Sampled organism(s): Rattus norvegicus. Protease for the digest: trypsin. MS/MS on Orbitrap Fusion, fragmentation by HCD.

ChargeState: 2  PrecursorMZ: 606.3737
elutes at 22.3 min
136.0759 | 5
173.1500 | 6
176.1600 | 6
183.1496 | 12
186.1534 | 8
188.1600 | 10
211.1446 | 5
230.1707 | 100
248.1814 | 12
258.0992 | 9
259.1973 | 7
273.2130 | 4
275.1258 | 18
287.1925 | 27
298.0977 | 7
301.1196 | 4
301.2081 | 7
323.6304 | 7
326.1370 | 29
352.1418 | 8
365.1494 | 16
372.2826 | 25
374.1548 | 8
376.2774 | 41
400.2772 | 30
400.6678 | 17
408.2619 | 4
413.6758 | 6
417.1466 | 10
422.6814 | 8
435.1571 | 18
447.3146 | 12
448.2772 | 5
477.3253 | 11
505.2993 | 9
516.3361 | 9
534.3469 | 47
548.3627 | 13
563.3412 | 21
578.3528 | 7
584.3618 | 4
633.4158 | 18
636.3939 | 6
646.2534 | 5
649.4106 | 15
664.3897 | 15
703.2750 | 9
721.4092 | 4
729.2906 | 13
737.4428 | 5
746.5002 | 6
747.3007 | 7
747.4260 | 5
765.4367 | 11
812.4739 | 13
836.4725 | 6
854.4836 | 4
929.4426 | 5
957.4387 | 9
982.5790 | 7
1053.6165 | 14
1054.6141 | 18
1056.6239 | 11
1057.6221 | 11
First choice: [+229.1629]-GLYTTAK[+229.1629]
Confidence in the match: 99%
Modifications: a TMT 6/10/11-plex tag on the N-terminus and a TMT 6/10/11-plex tag on K7
Molecular formula: C50[13C]8H96N10[15N]2O15
Calculated monoisotopic mass: 1210.7327 Da
Bonds covered: 6 of 6
Observed mass: 1210.733 Da
Residues the ladder does not order: none
Peak labels:
- Imm-Y, 136.0759
- tag ion, 230.1707
- a1, 259.1973
- b1, 287.1925
- a2, 372.2826
- y1, 376.2774
- b2, 400.2772
- y2, 447.3146
- y3, 548.3627
- b3, 563.3412
- a4, 636.3939
- y4, 649.4106
- b4, 664.3897
- a5, 737.4428
- b5-H2O, 747.4260
- b5, 765.4367
- y5, 812.4739
- b6, 836.4725